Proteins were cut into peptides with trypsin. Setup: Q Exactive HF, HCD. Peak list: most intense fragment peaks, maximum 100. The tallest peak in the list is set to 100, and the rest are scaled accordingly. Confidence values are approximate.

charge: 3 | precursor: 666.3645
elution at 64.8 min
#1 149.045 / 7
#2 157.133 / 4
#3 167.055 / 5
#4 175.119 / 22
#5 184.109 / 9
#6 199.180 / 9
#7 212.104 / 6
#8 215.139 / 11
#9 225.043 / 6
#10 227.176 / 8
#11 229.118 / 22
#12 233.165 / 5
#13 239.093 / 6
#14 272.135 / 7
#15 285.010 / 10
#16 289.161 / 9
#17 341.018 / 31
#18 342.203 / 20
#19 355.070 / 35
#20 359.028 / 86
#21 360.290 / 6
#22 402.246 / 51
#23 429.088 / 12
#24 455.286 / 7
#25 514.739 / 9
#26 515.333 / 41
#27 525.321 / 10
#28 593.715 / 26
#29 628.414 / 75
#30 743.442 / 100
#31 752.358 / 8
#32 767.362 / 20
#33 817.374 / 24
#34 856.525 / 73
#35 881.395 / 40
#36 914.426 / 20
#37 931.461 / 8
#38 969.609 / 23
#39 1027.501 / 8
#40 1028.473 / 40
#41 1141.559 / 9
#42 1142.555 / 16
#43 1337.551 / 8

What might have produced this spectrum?
NPPKGEEEFLLDLLINR (99%)

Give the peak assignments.
- 175.119: y1
- 184.109: a2
- 199.180: int LL-CO
- 212.104: b2
- 227.176: int LL
- 229.118: int LD
- 272.135: y2-NH3
- 289.161: y2
- 342.203: int LLD
- 402.246: y3
- 455.286: int LLDL
- 514.739: b9++
- 515.333: y4
- 628.414: y5
- 743.442: y6
- 752.358: b7
- 856.525: y7
- 881.395: b8
- 969.609: y8
- 1028.473: b9
- 1141.559: b10

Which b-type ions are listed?
b2, b7, b8, b9 and b10.

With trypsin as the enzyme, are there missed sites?
missed=1; after K4.

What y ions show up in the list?
y1, y2, y3, y4, y5, y6, y7 and y8.

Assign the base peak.
m/z 743.442 = y6; the last 6 residues (DLLINR), charge 1+.